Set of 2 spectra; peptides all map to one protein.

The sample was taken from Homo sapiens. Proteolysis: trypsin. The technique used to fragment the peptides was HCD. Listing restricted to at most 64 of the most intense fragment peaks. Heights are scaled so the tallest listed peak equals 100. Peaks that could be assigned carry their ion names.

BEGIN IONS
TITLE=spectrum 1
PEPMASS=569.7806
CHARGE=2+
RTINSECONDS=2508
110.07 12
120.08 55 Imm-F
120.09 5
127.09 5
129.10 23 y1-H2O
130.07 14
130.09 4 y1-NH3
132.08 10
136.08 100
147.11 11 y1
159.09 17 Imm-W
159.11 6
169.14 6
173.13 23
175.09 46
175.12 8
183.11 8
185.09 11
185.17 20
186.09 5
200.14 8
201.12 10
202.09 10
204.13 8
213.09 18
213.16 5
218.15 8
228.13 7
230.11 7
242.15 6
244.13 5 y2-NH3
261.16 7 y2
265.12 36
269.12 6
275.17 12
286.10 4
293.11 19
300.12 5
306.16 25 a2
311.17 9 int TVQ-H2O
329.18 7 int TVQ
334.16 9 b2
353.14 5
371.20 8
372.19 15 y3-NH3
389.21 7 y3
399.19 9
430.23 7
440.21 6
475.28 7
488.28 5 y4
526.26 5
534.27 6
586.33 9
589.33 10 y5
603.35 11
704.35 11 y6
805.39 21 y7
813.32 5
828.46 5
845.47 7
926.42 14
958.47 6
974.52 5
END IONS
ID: FWTDTVQNK
Confidence in the match: 99%

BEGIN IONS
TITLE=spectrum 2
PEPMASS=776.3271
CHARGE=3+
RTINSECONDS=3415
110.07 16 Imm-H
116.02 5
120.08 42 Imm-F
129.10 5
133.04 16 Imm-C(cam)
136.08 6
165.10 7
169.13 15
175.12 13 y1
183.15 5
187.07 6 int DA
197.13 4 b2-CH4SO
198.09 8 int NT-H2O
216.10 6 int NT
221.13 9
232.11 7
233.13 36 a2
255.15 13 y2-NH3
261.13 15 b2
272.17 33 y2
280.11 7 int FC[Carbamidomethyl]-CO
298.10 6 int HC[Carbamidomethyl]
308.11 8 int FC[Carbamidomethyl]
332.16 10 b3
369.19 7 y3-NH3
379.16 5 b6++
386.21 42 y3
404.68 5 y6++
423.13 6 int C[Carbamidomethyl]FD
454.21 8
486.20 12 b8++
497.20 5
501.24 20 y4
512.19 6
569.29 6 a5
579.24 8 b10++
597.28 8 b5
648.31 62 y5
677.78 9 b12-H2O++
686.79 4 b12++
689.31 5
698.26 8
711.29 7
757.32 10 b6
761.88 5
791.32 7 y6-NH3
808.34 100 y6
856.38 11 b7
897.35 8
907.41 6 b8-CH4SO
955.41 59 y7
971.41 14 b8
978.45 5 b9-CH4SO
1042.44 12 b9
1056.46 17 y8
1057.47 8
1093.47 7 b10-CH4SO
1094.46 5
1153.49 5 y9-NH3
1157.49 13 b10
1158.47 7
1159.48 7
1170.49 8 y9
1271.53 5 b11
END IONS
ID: M[Oxidation]LAQHC[Carbamidomethyl]VDAN[Deamidated]NTFC[Carbamidomethyl]FDNPR
Confidence in the match: 98%

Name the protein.
Low-density lipoprotein receptor-related protein 2 (LRP2, P98164).